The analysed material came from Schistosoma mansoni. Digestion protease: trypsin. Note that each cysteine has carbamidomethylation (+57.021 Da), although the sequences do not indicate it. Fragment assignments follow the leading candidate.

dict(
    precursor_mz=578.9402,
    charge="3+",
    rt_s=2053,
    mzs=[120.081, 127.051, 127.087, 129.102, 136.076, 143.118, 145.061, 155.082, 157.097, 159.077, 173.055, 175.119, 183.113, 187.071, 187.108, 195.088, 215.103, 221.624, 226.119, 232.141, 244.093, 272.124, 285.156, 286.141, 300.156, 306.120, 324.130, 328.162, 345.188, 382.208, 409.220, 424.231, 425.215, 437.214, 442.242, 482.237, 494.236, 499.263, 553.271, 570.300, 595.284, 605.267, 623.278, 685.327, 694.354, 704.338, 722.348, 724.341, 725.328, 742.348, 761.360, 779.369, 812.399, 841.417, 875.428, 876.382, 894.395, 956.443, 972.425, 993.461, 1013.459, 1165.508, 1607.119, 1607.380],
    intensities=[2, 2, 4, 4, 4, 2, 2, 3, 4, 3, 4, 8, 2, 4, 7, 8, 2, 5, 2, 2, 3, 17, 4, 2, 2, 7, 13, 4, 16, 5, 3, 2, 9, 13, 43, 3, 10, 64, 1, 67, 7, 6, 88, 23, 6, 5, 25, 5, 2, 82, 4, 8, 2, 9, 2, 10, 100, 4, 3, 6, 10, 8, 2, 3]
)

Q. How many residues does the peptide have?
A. The peptide is 18 residues long.

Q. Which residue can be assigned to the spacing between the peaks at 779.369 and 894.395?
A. For a gap of 115.026, the match is aspartate (D), with residue mass 115.027.

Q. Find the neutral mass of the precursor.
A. 1733.799 Da, obtained as 3 × (m/z − 1.00728).

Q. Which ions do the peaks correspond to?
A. 175.12 y1+ +R; 232.14 y2+ +G; 345.19 y3+ +P(+15.99); 442.24 y4+ +P; 221.62 y4++; 499.26 y5+ +G; 570.30 y6+ +A; 685.33 y7+ +D; 742.35 y8+ +G; 841.42 y9+ +V; 956.44 y10+ +D; 1013.46 y11+ +G; 195.09 b2+ +HG; 324.13 b3+ +E; 437.21 b4+ +L; 494.24 b5+ +G; 623.28 b6+ +E; 722.35 b7+ +V; 779.37 b8+ +G; 894.40 b9+ +D; 993.46 b10+ +V; 1165.51 b12+ +GD; 328.16 y3-NH3+; 424.23 y4-H2O+; 425.22 y4-NH3+; 482.24 y5-NH3+; 553.27 y6-NH3+; 724.34 y8-H2O+; 725.33 y8-NH3+; 306.12 b3-H2O+; 605.27 b6-H2O+; 704.34 b7-H2O+; 761.36 b8-H2O+; 876.38 b9-H2O+; 409.22 a4+; 595.28 a6+; 694.35 a7+; 127.09 int GP-CO; 129.10 int VG-CO; 145.06 int GD-CO; 155.08 int GP; 157.10 int VG; 159.08 int GE-CO; 173.06 int GD; 187.07 int GE; 187.11 int DV-CO; 215.10 int DV; 226.12 int AGP; 244.09 int GDA; 272.12 int VGD; 286.14 int GEV; 300.16 int GEL

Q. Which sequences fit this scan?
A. HGELGEVGDVGDAGPP(+15.99)GR
Chance of being right: 0.90
Other contenders: -

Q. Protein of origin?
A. Putative collagen alpha-1(I) chain (A0A3Q0KME1), residues 848 to 865.

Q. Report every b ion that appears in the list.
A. b2, b3, b4, b5, b6, b7, b8, b9, b10 and b12.

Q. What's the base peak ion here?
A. At m/z 894.395 the ion is b9+, which denotes the first 9 residues (HGELGEVGD), charge 1+.